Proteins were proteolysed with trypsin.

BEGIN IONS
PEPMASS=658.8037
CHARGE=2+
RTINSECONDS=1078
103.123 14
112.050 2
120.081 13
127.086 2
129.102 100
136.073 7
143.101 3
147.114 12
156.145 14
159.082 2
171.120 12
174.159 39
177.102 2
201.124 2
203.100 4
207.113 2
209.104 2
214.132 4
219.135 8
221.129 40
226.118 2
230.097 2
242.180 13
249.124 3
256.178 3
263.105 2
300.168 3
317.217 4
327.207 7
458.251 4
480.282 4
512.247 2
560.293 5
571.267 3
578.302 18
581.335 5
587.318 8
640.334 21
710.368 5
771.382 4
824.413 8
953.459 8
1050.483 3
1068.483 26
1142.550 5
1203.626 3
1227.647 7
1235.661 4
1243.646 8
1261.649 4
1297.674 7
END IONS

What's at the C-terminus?
K, lysine.

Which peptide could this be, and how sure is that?
TFDENETYGIK
Estimated confidence: 99%
Next best: none close

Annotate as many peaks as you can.
- 147.114: y1
- 317.217: y3
- 480.282: y4
- 581.335: y5
- 710.368: y6
- 824.413: y7
- 953.459: y8
- 1068.483: y9
- 249.124: b2
- 129.102: y1-H2O
- 1050.483: y9-H2O
- 221.129: a2
- 120.081: Imm-F
- 136.073: Imm-Y

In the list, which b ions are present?
b2.